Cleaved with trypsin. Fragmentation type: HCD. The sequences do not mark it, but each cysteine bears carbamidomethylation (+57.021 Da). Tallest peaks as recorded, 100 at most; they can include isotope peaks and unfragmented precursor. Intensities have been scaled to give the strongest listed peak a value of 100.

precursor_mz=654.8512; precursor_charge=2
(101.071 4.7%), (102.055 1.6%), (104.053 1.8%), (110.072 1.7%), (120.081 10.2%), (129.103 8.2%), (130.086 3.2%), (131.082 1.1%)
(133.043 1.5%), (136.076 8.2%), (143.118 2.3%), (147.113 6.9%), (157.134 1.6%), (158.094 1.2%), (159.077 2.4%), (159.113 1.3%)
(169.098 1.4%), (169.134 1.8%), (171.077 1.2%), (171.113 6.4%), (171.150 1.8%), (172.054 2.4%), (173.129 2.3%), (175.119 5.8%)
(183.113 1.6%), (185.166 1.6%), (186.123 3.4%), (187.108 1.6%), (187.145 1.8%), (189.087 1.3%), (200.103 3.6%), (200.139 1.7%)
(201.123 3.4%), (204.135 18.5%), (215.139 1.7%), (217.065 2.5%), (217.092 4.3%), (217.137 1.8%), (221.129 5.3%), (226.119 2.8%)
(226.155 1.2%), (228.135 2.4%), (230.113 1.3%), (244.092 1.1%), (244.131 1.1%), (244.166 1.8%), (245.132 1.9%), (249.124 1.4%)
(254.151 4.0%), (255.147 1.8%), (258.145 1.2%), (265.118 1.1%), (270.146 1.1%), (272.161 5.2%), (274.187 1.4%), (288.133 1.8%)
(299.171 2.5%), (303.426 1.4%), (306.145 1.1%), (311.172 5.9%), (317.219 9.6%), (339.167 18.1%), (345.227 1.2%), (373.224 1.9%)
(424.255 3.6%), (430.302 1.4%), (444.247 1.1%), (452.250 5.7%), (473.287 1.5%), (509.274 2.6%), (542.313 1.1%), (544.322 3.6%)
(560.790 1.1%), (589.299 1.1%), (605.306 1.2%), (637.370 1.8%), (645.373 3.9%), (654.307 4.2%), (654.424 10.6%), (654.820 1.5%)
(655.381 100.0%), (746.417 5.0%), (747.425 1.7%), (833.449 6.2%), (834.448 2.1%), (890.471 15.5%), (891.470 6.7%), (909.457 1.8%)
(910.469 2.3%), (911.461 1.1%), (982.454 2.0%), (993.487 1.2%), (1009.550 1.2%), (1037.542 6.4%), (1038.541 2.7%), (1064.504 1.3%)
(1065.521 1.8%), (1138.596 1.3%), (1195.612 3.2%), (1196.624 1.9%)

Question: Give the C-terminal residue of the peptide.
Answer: Arginine [R].

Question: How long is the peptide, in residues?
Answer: Residues: 13.

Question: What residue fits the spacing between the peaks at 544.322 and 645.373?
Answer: Between the peaks lies a gap of 101.051, matching threonine (T), for which the residue mass is 101.048.

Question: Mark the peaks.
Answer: 175.119 y1 +R | 274.187 y2 +V | 345.227 y3 +A | 473.287 y4 +Q | 544.322 y5 +A | 645.373 y6 +T | 746.417 y7 +T | 833.449 y8 +S | 890.471 y9 +G | 1037.542 y10 +F | 1138.596 y11 +T | 1195.612 y12 +G | 171.113 b2 +IG | 272.161 b3 +T | 158.094 y1-NH3 | 560.790 y11-H2O^2 | 589.299 y12-H2O^2 | 254.151 b3-H2O | 143.118 a2 | 244.166 a3 | 288.133 internal-GTF-H2O | 299.171 internal-QAV | 306.145 internal-GTF | 101.071 imm Q | 120.081 imm F | 747.425 y7 iso1 | 834.448 y8 iso1 | 891.470 y9 iso1 | 1038.541 y10 iso1 | 1196.624 y12 iso1

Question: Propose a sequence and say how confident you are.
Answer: IGTFGSTTAQAVR - secure, 99%

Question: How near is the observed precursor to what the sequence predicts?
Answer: Referenced to the computed m/z of 654.8490, the error is +3.4 ppm.

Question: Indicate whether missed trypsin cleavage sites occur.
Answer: Count: 0.